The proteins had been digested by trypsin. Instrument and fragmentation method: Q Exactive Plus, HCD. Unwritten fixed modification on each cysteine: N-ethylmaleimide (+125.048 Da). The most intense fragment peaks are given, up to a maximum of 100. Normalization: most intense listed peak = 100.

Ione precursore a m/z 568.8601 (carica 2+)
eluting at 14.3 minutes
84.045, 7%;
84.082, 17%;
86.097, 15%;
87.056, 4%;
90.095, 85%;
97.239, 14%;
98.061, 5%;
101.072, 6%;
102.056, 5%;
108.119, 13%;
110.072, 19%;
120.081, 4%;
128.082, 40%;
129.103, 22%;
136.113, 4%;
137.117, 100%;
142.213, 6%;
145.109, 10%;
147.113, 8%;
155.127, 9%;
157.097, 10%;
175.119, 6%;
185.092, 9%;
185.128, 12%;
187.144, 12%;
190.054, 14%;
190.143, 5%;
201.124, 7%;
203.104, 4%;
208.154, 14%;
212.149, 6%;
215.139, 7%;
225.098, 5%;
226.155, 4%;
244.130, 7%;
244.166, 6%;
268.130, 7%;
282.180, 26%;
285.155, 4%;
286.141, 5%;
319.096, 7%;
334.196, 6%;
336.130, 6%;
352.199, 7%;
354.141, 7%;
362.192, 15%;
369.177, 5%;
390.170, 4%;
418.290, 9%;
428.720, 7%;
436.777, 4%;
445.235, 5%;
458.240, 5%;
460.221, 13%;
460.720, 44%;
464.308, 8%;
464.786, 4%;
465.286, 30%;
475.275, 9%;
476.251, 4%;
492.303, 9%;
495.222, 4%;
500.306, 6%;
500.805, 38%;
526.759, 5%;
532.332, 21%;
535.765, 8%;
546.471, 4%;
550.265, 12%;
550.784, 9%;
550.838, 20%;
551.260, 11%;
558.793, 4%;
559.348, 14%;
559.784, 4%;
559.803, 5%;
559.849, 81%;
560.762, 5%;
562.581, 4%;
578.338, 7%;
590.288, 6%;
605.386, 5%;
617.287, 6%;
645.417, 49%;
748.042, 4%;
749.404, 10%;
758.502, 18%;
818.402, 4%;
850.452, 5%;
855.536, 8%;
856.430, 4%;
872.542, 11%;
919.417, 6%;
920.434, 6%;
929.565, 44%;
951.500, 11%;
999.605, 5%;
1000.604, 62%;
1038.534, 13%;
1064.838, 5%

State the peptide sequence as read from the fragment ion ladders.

The precursor m/z of 568.8601 at charge 2+ translates to a neutral mass of 1135.706 Da.

The y ladder begins at 19.018 (water plus a proton) and is read from the C-terminus:
y1 185.128: +166.110 = R(+10.01)
y2 282.180: +97.052 = P
y3 418.290: +136.110 = K(+8.01)
y4 532.332: +114.042 = N
y5 645.417: +113.085 = L/I
y6 758.502: +113.085 = L/I
y7 872.542: +114.040 = N
y8 929.565: +57.023 = G
y9 1000.604: +71.039 = A
Last y ion to MH+: 136.11 = K(+8.01)

Starting from a proton (1.007), the b series reads from the N-terminus:
b(n) 208.154: +207.147 = a stretch of undetermined residues
b(n) 492.303: +284.149 = a gap consistent with Q + R
b(n) 605.386: +113.083 = L/I
b(n) 855.536: +250.150 = a gap consistent with H + L/I
From the end of the b ladder to the whole peptide (MH+, less water): 263.17 = a stretch of undetermined residues

Match: K[Label:13C(6)15N(2)]AGNILNK[Label:13C(6)15N(2)]PR[Label:13C(6)15N(4)], calculated mass 1135.704 Da. The steps do not tell L from I, so the letters chosen there are not shown by the ladders.

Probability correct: 99%
Fragment assignments:
| m/z | ion |
|---|---|
| 86.097 | immonium L/I |
| 87.056 | immonium N |
| 185.128 | y1 |
| 190.143 | b2-H2O |
| 208.154 | b2 |
| 282.180 | y2 |
| 285.155 | internal-GNI |
| 362.192 | b4-NH3 |
| 418.290 | y3 |
| 436.777 | y7^2+ |
| 464.308 | a5 |
| 465.286 | y8^2+ |
| 475.275 | b5-NH3 |
| 492.303 | b5 |
| 500.805 | y9^2+ |
| 532.332 | y4 |
| 559.849 | p-H2O^2+ |
| 605.386 | b6 |
| 645.417 | y5 |
| 758.502 | y6 |
| 855.536 | b8 |
| 872.542 | y7 |
| 929.565 | y8 |
| 1000.604 | y9 |